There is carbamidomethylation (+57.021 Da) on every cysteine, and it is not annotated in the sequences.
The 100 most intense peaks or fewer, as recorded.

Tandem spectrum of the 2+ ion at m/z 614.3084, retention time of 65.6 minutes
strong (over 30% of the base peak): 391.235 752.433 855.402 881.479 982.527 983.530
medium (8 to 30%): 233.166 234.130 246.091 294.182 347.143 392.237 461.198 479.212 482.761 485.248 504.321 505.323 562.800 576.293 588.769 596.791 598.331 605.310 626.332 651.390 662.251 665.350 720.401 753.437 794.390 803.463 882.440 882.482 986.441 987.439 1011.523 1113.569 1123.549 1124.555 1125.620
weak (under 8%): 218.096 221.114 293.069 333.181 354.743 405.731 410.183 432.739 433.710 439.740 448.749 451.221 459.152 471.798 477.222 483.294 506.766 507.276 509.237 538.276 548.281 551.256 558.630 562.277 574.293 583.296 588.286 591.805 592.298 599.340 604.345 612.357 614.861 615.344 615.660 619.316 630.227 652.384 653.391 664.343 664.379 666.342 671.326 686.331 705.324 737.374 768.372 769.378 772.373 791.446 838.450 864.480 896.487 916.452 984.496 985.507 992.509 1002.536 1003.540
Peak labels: 294.182 = y2 +FK, 391.235 = y3 +P, 504.321 = y4 +L, 651.390 = y5 +F, 752.433 = y6 +T, 881.479 = y7 +E, 982.527 = y8 +T, 1113.569 = y9 +M, 246.091 = b2 +NM, 347.143 = b3 +T, 482.761 = y8-18^2+, 548.281 = y9-18^2+, 459.152 = b4-17, 218.096 = a2, 605.310 = precursor-18^2+, 479.212 = int(TETF), 392.237 = y3 isotope, 753.437 = y6 isotope, 882.482 = y7 isotope, 983.530 = y8 isotope
Hits:
1) NMTETFLPFK (99%)
Modified residues: none
Chemical formula: C57H86N12O16S
Precursor error: +1.4 ppm
Intensity explained: 45%
Bond coverage: 8 of 9

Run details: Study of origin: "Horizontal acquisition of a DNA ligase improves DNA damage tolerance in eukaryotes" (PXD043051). Source organism: Adineta vaga. Sample conditions: material: whole animal soluble protein extract. Enzyme used for proteolysis: trypsin. Note that the instrument was timsTOF Pro.